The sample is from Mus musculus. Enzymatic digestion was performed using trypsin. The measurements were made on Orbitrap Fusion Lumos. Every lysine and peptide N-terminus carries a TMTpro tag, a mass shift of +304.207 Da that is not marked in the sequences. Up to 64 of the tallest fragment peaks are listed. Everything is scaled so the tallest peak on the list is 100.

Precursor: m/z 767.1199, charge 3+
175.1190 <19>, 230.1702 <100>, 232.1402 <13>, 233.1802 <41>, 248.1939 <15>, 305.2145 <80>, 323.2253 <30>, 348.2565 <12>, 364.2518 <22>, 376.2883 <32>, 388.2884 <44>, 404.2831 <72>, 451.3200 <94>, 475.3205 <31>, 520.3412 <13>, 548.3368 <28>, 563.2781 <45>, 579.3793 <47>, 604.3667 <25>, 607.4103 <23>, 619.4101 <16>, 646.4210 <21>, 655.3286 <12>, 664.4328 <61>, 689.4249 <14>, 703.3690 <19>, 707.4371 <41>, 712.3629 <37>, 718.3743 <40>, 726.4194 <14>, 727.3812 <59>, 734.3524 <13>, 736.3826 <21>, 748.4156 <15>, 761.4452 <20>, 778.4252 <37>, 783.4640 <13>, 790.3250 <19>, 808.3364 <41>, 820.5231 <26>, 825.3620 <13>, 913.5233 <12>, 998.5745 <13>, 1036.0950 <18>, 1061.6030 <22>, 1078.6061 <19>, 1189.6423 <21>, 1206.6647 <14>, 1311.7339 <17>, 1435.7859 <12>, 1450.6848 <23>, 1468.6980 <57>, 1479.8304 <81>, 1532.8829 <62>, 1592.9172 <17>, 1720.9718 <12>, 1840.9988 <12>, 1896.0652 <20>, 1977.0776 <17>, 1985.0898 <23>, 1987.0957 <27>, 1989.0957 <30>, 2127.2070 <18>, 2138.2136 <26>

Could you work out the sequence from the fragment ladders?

The precursor has m/z 767.1199 and charge 3+, which gives a neutral mass of 2298.338 Da.

y series, C-terminal end first, starting from the mass of water plus a proton (19.018):
y1 451.3200: +432.3022 = K(+304.21)
y2 579.3793: +128.0593 = Q
y3 707.4371: +128.0578 = Q
y4 820.5231: +113.0860 = L/I
y6 1078.6061: +258.0830 = maybe E + E
y7 1206.6647: +128.0586 = Q
y(n) 1896.0652: +689.4005 = an open gap
Delta mass, final y ion to intact peptide (MH+): 403.28 = V with the terminal +304.21

b fragments, read from the N-terminus, starting with one proton (1.007):
b1 404.2831: +403.2758 = V with the terminal +304.21
b2 475.3205: +71.0374 = A
b3 604.3667: +129.0462 = E
b(n) 1479.8304: +875.4637 = an open gap
b(n) 1592.9172: +113.0868 = L/I
b(n) 1720.9718: +128.0546 = Q
From the final b ion to the full peptide (MH+, water subtracted): 560.36 = a gap, perhaps K(+304.21) + Q

The complement of y 1206.6647 lies 489.32 from b 604.3667: a gap, perhaps G + K(+304.21)

Sequence with mass gaps: VAE[489.32]Q[258.0830]LQQK. I and L are not distinguished.

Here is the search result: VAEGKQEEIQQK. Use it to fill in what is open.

Gap 489.32 -> GK(+304.21) (489.324)
Gap 258.0830 -> EE (258.085)
Total: 2298.336 Da calculated, 2298.338 Da from the precursor.

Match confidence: 0.99
Peak identities: y1 +K = 451.3200, y2 +Q = 579.3793, y3 +Q = 707.4371, y4 +I = 820.5231, y6 +EE = 1078.6061, y7 +Q = 1206.6647, y11 = 1896.0652, b1 +V = 404.2831, b2 +A = 475.3205, b3 +E = 604.3667, b8 = 1479.8304, b9 +I = 1592.9172, b10 +Q = 1720.9718, y3-H2O = 689.4249, y7-NH3 = 1189.6423, a1 = 376.2883, prec-NH3+++ = 761.4452, whole tag = 305.2145